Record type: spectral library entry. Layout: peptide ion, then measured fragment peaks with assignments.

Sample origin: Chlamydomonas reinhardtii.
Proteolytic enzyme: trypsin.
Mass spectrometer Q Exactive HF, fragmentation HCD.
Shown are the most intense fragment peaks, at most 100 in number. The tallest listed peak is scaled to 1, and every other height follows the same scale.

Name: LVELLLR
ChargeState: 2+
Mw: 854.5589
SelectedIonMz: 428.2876
msms:
- [102.055, 0.01, "immonium E"]
- [110.072, 0.01]
- [112.087, 0.01, "immonium R-NH3"]
- [115.087, 0.01]
- [120.081, 0.07]
- [149.045, 0.06]
- [156.113, 0.02]
- [158.093, 0.04, "y1-NH3"]
- [166.086, 0.02]
- [167.056, 0.17]
- [175.119, 0.28, "y1"]
- [185.130, 0.01]
- [185.165, 1.00, "a2"]
- [197.129, 0.02]
- [199.181, 0.02, "internal LL-CO"]
- [201.123, 0.04, "internal VE-CO"]
- [213.160, 0.21, "b2"]
- [215.139, 0.03, "internal EL-CO"]
- [225.042, 0.03]
- [225.123, 0.01, "internal EL-H2O"]
- [227.176, 0.04, "internal LL"]
- [228.171, 0.01]
- [229.118, 0.03, "internal VE"]
- [243.134, 0.08, "internal EL"]
- [244.166, 0.01]
- [271.176, 0.11, "y2-NH3"]
- [288.203, 0.08, "y2"]
- [324.987, 0.01]
- [338.208, 0.02, "internal ELL-H2O"]
- [341.018, 0.06]
- [342.200, 0.04, "b3"]
- [342.996, 0.04]
- [356.218, 0.05, "internal ELL"]
- [359.028, 0.85]
- [384.259, 0.05, "y3-NH3"]
- [401.287, 0.11, "y3"]
- [455.287, 0.01, "b4"]
- [514.372, 0.26, "y4"]
- [625.402, 0.10, "y5-H2O"]
- [627.396, 0.01]
- [643.414, 0.90, "y5"]
- [644.528, 0.01]
- [742.482, 0.19, "y6"]
- [752.466, 0.01]
Confidence: 0.99

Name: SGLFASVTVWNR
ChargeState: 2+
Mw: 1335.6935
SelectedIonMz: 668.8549
msms:
- [101.071, 0.06]
- [102.055, 0.03]
- [104.053, 0.07]
- [110.072, 0.29]
- [120.081, 1.00, "immonium F"]
- [129.066, 0.05]
- [129.103, 0.11]
- [130.065, 0.05]
- [130.086, 0.07]
- [133.043, 0.05]
- [136.076, 0.19]
- [141.102, 0.04]
- [143.081, 0.04]
- [143.118, 0.04]
- [145.061, 0.03, "b2"]
- [145.097, 0.04]
- [147.076, 0.03]
- [147.101, 0.08]
- [147.113, 0.12]
- [157.134, 0.03]
- [158.092, 0.03, "y1-NH3"]
- [159.077, 0.03]
- [159.092, 0.14, "immonium W"]
- [161.092, 0.03]
- [169.097, 0.03]
- [171.076, 0.06]
- [171.113, 0.07]
- [173.092, 0.05]
- [173.128, 0.05]
- [175.119, 0.14, "y1"]
- [182.081, 0.04]
- [183.076, 0.04]
- [185.128, 0.03]
- [187.088, 0.07]
- [187.144, 0.05]
- [189.086, 0.03]
- [191.118, 0.04]
- [197.128, 0.03]
- [199.181, 0.07]
- [200.103, 0.12]
- [201.124, 0.11]
- [215.139, 0.05]
- [219.114, 0.03]
- [219.149, 0.67]
- [221.129, 0.04]
- [227.175, 0.04]
- [228.134, 0.06]
- [229.118, 0.05]
- [233.165, 0.03]
- [235.092, 0.07]
- [239.114, 0.04]
- [240.134, 0.06, "b3-H2O"]
- [242.113, 0.03]
- [244.165, 0.08]
- [247.144, 0.28]
- [258.145, 0.19, "b3"]
- [263.087, 0.08]
- [284.196, 0.03]
- [288.134, 0.04, "internal FAS-H2O"]
- [294.181, 0.10]
- [306.145, 0.03, "internal FAS"]
- [311.173, 0.03]
- [318.180, 0.07, "internal GLF"]
- [329.144, 0.03]
- [329.179, 0.03]
- [335.139, 0.03]
- [359.027, 0.06]
- [361.027, 0.08]
- [407.266, 0.03]
- [410.241, 0.03]
- [428.253, 0.11]
- [448.252, 0.03]
- [460.288, 0.03]
- [464.289, 0.06]
- [475.244, 0.06, "y3"]
- [502.255, 0.03]
- [521.311, 0.11]
- [568.252, 0.03]
- [574.309, 0.04, "y4"]
- [575.314, 0.06]
- [639.362, 0.03]
- [675.358, 0.15, "y5"]
- [707.387, 0.04]
- [764.410, 0.19]
- [765.403, 0.04]
- [774.417, 0.05]
- [848.405, 0.03]
- [861.458, 0.22, "y7"]
- [875.430, 0.05]
- [893.446, 0.10]
- [894.416, 0.04]
- [932.492, 0.22, "y8"]
- [961.538, 0.03]
- [979.620, 0.04]
- [1004.493, 0.09]
- [1021.502, 0.06]
- [1079.571, 0.08, "y9"]
- [1080.552, 0.06]
- [1092.548, 0.24]
- [1122.441, 0.04]
Confidence: 0.99

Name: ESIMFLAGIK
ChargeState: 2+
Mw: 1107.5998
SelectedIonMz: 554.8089
msms:
- [101.071, 0.07]
- [102.055, 0.17, "a1"]
- [104.053, 1.00, "immonium M"]
- [110.072, 0.24]
- [113.060, 0.05]
- [118.087, 0.09]
- [120.081, 0.54, "immonium F"]
- [126.055, 0.09]
- [127.050, 0.05]
- [129.102, 0.71, "y1-H2O"]
- [130.065, 0.05]
- [130.086, 0.13, "y1-NH3"]
- [131.070, 0.12]
- [136.076, 0.18]
- [143.118, 0.78]
- [144.066, 0.05]
- [147.101, 0.37]
- [147.113, 0.27, "y1"]
- [149.081, 0.06]
- [157.134, 0.12]
- [169.133, 0.16]
- [171.076, 0.12]
- [171.113, 0.31]
- [173.128, 0.14]
- [175.119, 0.25]
- [181.060, 0.06]
- [185.129, 0.08]
- [187.090, 0.05]
- [189.087, 0.15, "a2"]
- [197.128, 0.07]
- [199.072, 0.31, "b2-H2O"]
- [199.180, 0.15]
- [201.124, 0.13]
- [205.097, 0.11]
- [212.139, 0.08]
- [215.139, 0.10]
- [217.082, 0.15, "b2"]
- [217.137, 0.16]
- [219.080, 0.07]
- [224.857, 0.07]
- [230.150, 0.44]
- [233.164, 0.11]
- [234.650, 0.05]
- [240.134, 0.06]
- [242.150, 0.07, "internal LAG"]
- [245.131, 0.07]
- [247.074, 0.13]
- [249.122, 0.05]
- [251.121, 0.10]
- [257.131, 0.06]
- [260.197, 0.09, "y2"]
- [261.160, 0.09]
- [263.139, 0.65]
- [266.150, 0.07]
- [272.173, 0.05]
- [276.135, 0.17]
- [279.116, 0.08]
- [282.181, 0.08]
- [284.161, 0.11]
- [294.145, 0.11]
- [298.139, 0.08]
- [302.171, 0.06, "a3"]
- [312.155, 0.39, "b3-H2O"]
- [316.096, 0.06]
- [316.151, 0.06]
- [317.218, 0.28, "y3"]
- [327.238, 0.06]
- [334.107, 0.07]
- [338.184, 0.06]
- [354.211, 0.06]
- [367.198, 0.19]
- [371.240, 0.08]
- [388.255, 0.42, "y4"]
- [389.217, 0.10, "internal FLAG"]
- [391.235, 0.12]
- [392.199, 0.11, "internal IMF"]
- [399.186, 0.06]
- [412.258, 0.05]
- [417.197, 0.13]
- [443.198, 0.05, "b4-H2O"]
- [444.196, 0.05]
- [451.266, 0.08]
- [468.226, 0.06]
- [468.292, 0.49]
- [492.269, 0.07]
- [501.340, 0.32, "y5"]
- [520.257, 0.06]
- [527.288, 0.07]
- [538.337, 0.06]
- [590.263, 0.05, "b5-H2O"]
- [597.339, 0.06]
- [605.352, 0.05]
- [641.377, 0.05]
- [648.408, 0.62, "y6"]
- [692.394, 0.08]
- [744.404, 0.25]
- [779.449, 0.48, "y7"]
- [781.443, 0.05]
- [807.424, 0.07]
- [892.526, 0.12, "y8"]
Confidence: 0.99

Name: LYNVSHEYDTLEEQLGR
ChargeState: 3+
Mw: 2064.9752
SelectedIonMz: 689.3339
msms:
- [101.071, 0.24, "immonium Q"]
- [102.055, 0.15, "immonium E"]
- [110.072, 0.72, "immonium H"]
- [120.081, 0.52]
- [129.102, 0.20]
- [130.087, 0.08]
- [136.076, 0.87, "immonium Y"]
- [147.113, 0.15]
- [155.081, 0.07]
- [158.093, 0.06, "y1-NH3"]
- [159.092, 0.09]
- [173.092, 0.11]
- [175.119, 0.20, "y1"]
- [175.143, 0.09]
- [186.123, 0.14]
- [187.108, 0.05]
- [187.144, 0.11]
- [197.130, 0.09]
- [204.134, 0.14]
- [215.139, 0.12]
- [216.098, 0.06]
- [221.128, 0.34]
- [225.098, 0.17]
- [226.119, 0.09]
- [227.102, 0.05]
- [231.114, 0.06]
- [232.141, 0.30, "y2"]
- [240.098, 0.06]
- [242.150, 0.08]
- [243.133, 0.06]
- [249.123, 0.14]
- [249.160, 0.69, "a2"]
- [251.150, 0.08]
- [257.143, 0.07]
- [267.107, 0.08]
- [276.193, 0.06]
- [277.155, 0.15, "b2"]
- [278.113, 0.09]
- [285.135, 0.06]
- [291.166, 0.30]
- [294.181, 0.06]
- [297.156, 0.12]
- [300.118, 0.08]
- [327.192, 0.19]
- [332.159, 0.08]
- [345.224, 0.19, "y3"]
- [354.140, 0.10, "internal SHE"]
- [355.162, 0.11]
- [356.194, 0.10]
- [369.140, 0.08]
- [391.198, 0.08, "b3"]
- [394.173, 0.07]
- [396.699, 0.06]
- [404.250, 0.06]
- [405.704, 0.06]
- [410.243, 0.08]
- [447.256, 0.08]
- [468.245, 0.10]
- [473.284, 0.25, "y4"]
- [481.257, 0.25]
- [499.294, 0.08]
- [504.776, 0.09]
- [509.251, 0.24]
- [556.327, 0.09]
- [567.249, 0.07]
- [581.330, 0.06]
- [584.322, 0.06, "y5-H2O"]
- [596.268, 0.17]
- [602.327, 0.45, "y5"]
- [620.270, 0.25]
- [653.373, 1.00]
- [655.306, 0.06]
- [672.349, 0.10]
- [673.330, 0.08]
- [708.374, 0.06]
- [709.351, 0.17]
- [713.359, 0.10, "y6-H2O"]
- [731.370, 0.61, "y6"]
- [745.349, 0.07, "y12++"]
- [767.336, 0.07]
- [768.411, 0.10]
- [788.864, 0.06, "y13++"]
- [843.397, 0.09, "b7"]
- [844.454, 0.15, "y7"]
- [845.347, 0.06]
- [854.354, 0.09]
- [863.406, 0.12]
- [871.489, 0.41]
- [895.416, 0.07, "y15++"]
- [945.508, 0.12, "y8"]
- [976.487, 0.17]
- [1001.438, 0.09]
- [1060.531, 0.10, "y9"]
- [1089.575, 0.10]
- [1121.480, 0.11, "b9"]
- [1127.663, 0.06]
- [1204.528, 0.13, "b10-H2O"]
- [1222.540, 0.09, "b10"]
- [1223.579, 0.19, "y10"]
- [1352.628, 0.10, "y11"]
Confidence: 0.99

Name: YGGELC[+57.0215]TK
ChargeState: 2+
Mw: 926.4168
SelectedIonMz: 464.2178
msms:
- [102.055, 0.01, "immonium E"]
- [110.072, 0.04]
- [115.051, 0.02, "internal GG"]
- [115.087, 0.01]
- [119.049, 0.06]
- [120.081, 0.04]
- [127.087, 0.10]
- [129.102, 0.07, "y1-H2O"]
- [130.086, 0.03, "y1-NH3"]
- [132.081, 0.02]
- [133.043, 0.02, "immonium C(cam)"]
- [136.076, 1.00, "immonium Y"]
- [147.044, 0.06]
- [147.113, 0.06, "y1"]
- [148.076, 0.05]
- [149.045, 0.02]
- [157.134, 0.02]
- [158.092, 0.02]
- [159.092, 0.03]
- [167.055, 0.05]
- [168.056, 0.02]
- [169.052, 0.01]
- [171.077, 0.01]
- [175.119, 0.08]
- [185.128, 0.02]
- [186.124, 0.01]
- [187.071, 0.02, "internal GE"]
- [187.087, 0.03]
- [193.097, 0.07, "a2"]
- [204.134, 0.06]
- [216.099, 0.01]
- [221.092, 0.09, "b2"]
- [223.064, 0.02]
- [225.042, 0.01]
- [230.150, 0.01, "y2-H2O"]
- [233.165, 0.01]
- [237.134, 0.01]
- [244.093, 0.04, "internal GGE"]
- [244.166, 0.03]
- [246.181, 0.01]
- [248.160, 0.07, "y2"]
- [258.162, 0.03]
- [262.085, 0.01, "internal C[+57.0215]T"]
- [267.108, 0.02]
- [274.121, 0.01, "internal LC[+57.0215]"]
- [278.112, 0.02, "b3"]
- [286.155, 0.01]
- [294.181, 0.02]
- [300.156, 0.02, "internal GEL"]
- [305.160, 0.04]
- [343.016, 0.03]
- [344.995, 0.01]
- [351.203, 0.02]
- [357.177, 0.03, "internal GGEL"]
- [359.028, 0.08]
- [360.028, 0.09]
- [360.978, 0.01]
- [361.026, 0.45]
- [362.133, 0.01]
- [366.176, 0.01]
- [378.139, 0.02]
- [383.240, 0.03]
- [396.152, 0.04]
- [397.148, 0.02]
- [404.122, 0.02]
- [406.193, 0.03]
- [408.191, 0.12, "y3"]
- [429.086, 0.01]
- [431.087, 0.11]
- [447.234, 0.01]
- [495.218, 0.02]
- [512.279, 0.02]
- [521.275, 0.07, "y4"]
- [572.273, 0.02]
- [583.229, 0.01]
- [597.303, 0.01]
- [598.310, 0.02]
- [623.312, 0.02]
- [641.325, 0.03]
- [642.329, 0.04]
- [643.323, 0.01]
- [650.313, 0.02, "y5"]
- [682.297, 0.02]
- [689.330, 0.01, "y6-H2O"]
- [707.338, 0.08, "y6"]
- [744.354, 0.02]
- [764.360, 0.23, "y7"]
- [827.396, 0.02]
- [828.409, 0.04]
- [829.401, 0.01]
Confidence: 0.99

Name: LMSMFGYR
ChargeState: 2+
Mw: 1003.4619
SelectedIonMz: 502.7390
msms:
- [104.053, 0.25, "immonium M"]
- [110.072, 0.04]
- [112.087, 0.02, "immonium R-NH3"]
- [113.071, 0.01]
- [115.087, 0.02]
- [120.081, 0.22, "immonium F"]
- [124.112, 0.08]
- [129.102, 0.08]
- [130.086, 0.02]
- [132.080, 0.01]
- [136.076, 0.04, "immonium Y"]
- [143.081, 0.05]
- [143.118, 0.01]
- [147.102, 0.02]
- [147.113, 0.04]
- [149.045, 0.04]
- [150.058, 0.02]
- [158.101, 0.16]
- [159.091, 0.08]
- [167.055, 0.14]
- [169.133, 1.00]
- [175.119, 0.14, "y1"]
- [191.085, 0.06]
- [193.097, 0.03]
- [197.128, 0.02]
- [203.121, 0.44]
- [205.098, 0.01]
- [205.116, 0.01]
- [206.092, 0.01]
- [216.114, 0.02]
- [217.137, 0.54, "a2"]
- [219.080, 0.06]
- [219.132, 0.02]
- [221.091, 0.02]
- [226.155, 0.01]
- [228.105, 0.01]
- [231.116, 0.05]
- [233.164, 0.03]
- [237.136, 0.01]
- [239.095, 0.04]
- [239.116, 0.01]
- [243.134, 0.01]
- [244.108, 0.08]
- [244.166, 0.03]
- [245.132, 0.11, "b2"]
- [260.196, 0.10]
- [261.126, 0.01]
- [261.157, 0.02]
- [267.149, 0.01]
- [272.125, 0.04]
- [281.052, 0.02]
- [288.139, 0.02]
- [299.027, 0.01]
- [299.061, 0.25]
- [301.187, 0.06]
- [314.154, 0.04, "b3-H2O"]
- [321.156, 0.04, "y2-NH3"]
- [332.111, 0.01]
- [332.162, 0.04, "b3"]
- [338.182, 0.02, "y2"]
- [343.175, 0.02]
- [343.210, 0.02]
- [344.977, 0.07]
- [345.976, 0.02]
- [359.027, 0.05]
- [366.146, 0.01, "internal SMF"]
- [376.228, 0.02]
- [378.177, 0.06, "y3-NH3"]
- [395.204, 0.09, "y3"]
- [400.256, 0.03]
- [409.223, 0.01]
- [415.038, 0.07]
- [416.036, 0.01]
- [423.169, 0.01, "internal SMFG"]
- [432.245, 0.06]
- [471.266, 0.03]
- [515.230, 0.01]
- [525.245, 0.07, "y4-NH3"]
- [531.314, 0.07]
- [542.271, 0.17, "y4"]
- [570.360, 0.02]
- [599.330, 0.03]
- [600.318, 0.02]
- [648.350, 0.02]
- [657.393, 0.05]
- [666.360, 0.01]
- [673.313, 0.09, "y5"]
- [717.391, 0.01]
- [728.426, 0.02]
- [742.330, 0.02, "y6-H2O"]
- [743.322, 0.03, "y6-NH3"]
- [746.392, 0.03]
- [756.400, 0.02]
- [760.344, 0.73, "y6"]
- [770.329, 0.03]
- [774.413, 0.13]
- [873.369, 0.03, "y7-H2O"]
- [873.509, 0.01]
- [875.362, 0.01]
- [891.384, 0.15, "y7"]
Confidence: 0.99